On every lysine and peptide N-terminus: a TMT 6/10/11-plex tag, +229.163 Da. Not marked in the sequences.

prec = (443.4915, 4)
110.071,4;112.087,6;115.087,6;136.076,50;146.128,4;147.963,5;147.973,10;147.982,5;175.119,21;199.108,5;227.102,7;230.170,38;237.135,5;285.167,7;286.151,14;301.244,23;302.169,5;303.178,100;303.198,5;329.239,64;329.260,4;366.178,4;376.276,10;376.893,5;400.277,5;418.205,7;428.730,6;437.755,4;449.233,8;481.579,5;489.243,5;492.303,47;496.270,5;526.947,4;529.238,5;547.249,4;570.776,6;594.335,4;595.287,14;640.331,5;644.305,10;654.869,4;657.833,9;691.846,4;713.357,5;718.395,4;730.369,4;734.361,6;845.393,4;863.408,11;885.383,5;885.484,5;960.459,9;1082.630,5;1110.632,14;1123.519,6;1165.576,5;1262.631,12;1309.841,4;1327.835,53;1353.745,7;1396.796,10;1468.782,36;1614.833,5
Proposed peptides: {"VYPERPRPEDQR": "firm"}
PTMs: only the fixed ones; Chemical formula: C74[13C]4H124N23[15N]O23; Mass error: -0.4 ppm; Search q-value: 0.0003; Source protein: Homocysteine inducible ER protein with ubiquitin like domain 1 (HERPUD1, A0A8C0SE46); Observed mass: 1769.937 Da; Order not shown by the fragments: P3-E4, P6-R7
What each peak is: 175.12 y1, 303.18 y2, 418.21 y3, 547.25 y4, 644.31 y5, 449.23 y7^2, 640.33 y10^2, 481.58 y11^3, 329.24 b1, 492.30 b2, 718.40 b4, 437.76 b5^2, 1353.75 b9, 1468.78 b10, 285.17 y2-H2O, 286.15 y2-NH3, 529.24 y4-H2O, 1165.58 y9-NH3, 1262.63 y10-NH3, 713.36 y11-NH3^2, 1110.63 b7-NH3, 301.24 a1, 199.11 int. PE-CO, 227.10 int. PE, 595.29 int. PRPED, 112.09 imm R-NH3, 136.08 imm Y, 230.17 tag ion

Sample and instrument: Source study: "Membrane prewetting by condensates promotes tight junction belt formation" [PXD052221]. Taxonomy: Canis lupus familiaris. Recorded for this sample: strain: MDCK-II. Proteins were cut into peptides with trypsin. Source instrument: Orbitrap Fusion Lumos.